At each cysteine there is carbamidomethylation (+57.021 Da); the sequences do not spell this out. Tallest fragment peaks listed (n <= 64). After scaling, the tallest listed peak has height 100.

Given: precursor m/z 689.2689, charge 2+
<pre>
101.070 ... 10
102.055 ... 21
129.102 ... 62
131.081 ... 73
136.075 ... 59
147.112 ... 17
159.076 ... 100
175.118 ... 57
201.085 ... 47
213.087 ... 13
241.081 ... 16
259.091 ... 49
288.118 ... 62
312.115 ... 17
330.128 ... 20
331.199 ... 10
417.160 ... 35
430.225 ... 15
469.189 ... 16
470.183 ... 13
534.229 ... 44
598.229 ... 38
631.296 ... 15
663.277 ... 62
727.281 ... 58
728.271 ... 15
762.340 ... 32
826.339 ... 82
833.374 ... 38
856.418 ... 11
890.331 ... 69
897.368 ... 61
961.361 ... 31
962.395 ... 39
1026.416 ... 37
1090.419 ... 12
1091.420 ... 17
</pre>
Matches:
1. SAEEAYEEM[Oxidation]M[Oxidation]R (very strong, 99%)
Molecular formula: C54H84N14O24S2 | Calculated monoisotopic mass: 1376.5224 Da | Mass error: +0.6 ppm | Bond coverage: 8 of 10 | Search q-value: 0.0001 | Measured neutral mass: 1376.523 Da
Marked peaks: imm. E (102.055); a(2)+ (131.081); imm. Y (136.075); b(2)+ (159.076); y(1)+ (175.118); int. AE (201.085); int. EE-H2O (241.081); int. EE (259.091); b(3)+ (288.118); int. AEE-H2O (312.115); int. AEE (330.128); b(4)+ (417.160); y(3)+ (469.189); b(5)-H2O+ (470.183); y(4)-CH4SO+ (534.229); y(4)+ (598.229); y(5)-CH4SO+ (663.277); y(5)+ (727.281); y(6)-CH4SO+ (826.339); y(6)+ (890.331); y(7)-CH4SO+ (897.368); y(7)+ (961.361); y(8)-CH4SO+ (1026.416); y(8)+ (1090.419)

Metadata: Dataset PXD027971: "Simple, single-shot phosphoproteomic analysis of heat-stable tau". Species in the dataset: Macaca mulatta and Rattus norvegicus. Conditions of this sample: material: dorsolateral prefrontal cortex; time: 15.5 years of age; age group: young; extract: heat-stable fraction, total lysate (unenriched). Cleaved with trypsin. Which instrument? Q Exactive.